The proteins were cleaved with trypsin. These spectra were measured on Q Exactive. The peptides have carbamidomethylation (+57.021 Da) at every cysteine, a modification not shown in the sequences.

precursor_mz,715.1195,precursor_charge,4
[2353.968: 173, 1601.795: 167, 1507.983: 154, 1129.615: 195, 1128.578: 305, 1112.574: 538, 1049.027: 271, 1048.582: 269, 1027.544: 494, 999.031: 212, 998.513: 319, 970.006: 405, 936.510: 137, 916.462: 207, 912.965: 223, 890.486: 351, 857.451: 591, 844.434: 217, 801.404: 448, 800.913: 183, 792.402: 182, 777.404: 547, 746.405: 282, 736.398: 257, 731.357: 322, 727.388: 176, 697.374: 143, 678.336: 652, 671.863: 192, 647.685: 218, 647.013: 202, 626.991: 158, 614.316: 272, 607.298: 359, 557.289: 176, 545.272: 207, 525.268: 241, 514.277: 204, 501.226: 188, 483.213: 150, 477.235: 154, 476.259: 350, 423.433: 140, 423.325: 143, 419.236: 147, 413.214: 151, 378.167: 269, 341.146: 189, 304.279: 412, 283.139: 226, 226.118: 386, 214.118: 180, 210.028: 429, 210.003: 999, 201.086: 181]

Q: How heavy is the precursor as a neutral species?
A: 2856.449 Da, from (m/z − 1.00728) × 4.

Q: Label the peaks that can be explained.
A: y3 419.236 | y4 476.259 | y5 607.298 | y6 678.336 | y7 777.404 | y8 890.486 | y9 1027.544 | y9^2 514.277 | y10 1128.578 | y12^2 671.863 | y13^2 736.398 | y14^2 800.913 | y15^2 857.451 | y17^2 970.006 | y17^3 647.013 | y18^2 998.513 | y19^2 1049.027 | b3 214.118 | b6 501.226 | b7 614.316 | y13-H2O^2 727.388 | y14-NH3^2 792.402 | y16-NH3^2 912.965 | b6-H2O 483.213 | int. AE 201.086 | int. PQ 226.118 | int. GPQ 283.139

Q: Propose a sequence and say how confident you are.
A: AAAESALFTGPQLEETLTHLVAMGFPR
Certainty: 0.99

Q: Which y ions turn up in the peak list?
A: y3, y4, y5, y6, y7, y8, y9, y10, y12, y13, y14, y15, y17, y18 and y19.